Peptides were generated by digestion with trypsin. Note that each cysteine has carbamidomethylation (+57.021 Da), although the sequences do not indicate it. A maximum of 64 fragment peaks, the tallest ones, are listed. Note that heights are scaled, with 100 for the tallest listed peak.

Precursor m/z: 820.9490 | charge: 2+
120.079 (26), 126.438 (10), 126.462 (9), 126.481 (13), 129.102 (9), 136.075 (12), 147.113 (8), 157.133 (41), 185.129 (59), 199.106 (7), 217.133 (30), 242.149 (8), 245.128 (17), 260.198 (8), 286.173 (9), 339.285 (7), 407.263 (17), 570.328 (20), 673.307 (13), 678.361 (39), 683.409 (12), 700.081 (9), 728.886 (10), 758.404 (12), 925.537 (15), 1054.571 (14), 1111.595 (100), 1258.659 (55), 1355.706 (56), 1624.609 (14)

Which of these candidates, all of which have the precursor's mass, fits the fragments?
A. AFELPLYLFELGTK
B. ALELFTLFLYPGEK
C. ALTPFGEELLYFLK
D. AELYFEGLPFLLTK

Pick C, ALTPFGEELLYFLK. The b and y ion matches total 1 for A, 3 for B, 14 for C and 1 for D.

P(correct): 0.99
Annotated peaks:
1111.595	y9
185.129	b2
1355.706	y11
1258.659	y10
157.133	a2
678.361	y11++
217.133	internal PF-CO
120.079	imm. F
570.328	y4
245.128	internal PF
407.263	y3
925.537	y7
1054.571	y8
683.409	y5
136.075	imm. Y
728.886	y12++
129.102	y1-H2O
286.173	b3
147.113	y1
260.198	y2
199.106	internal TP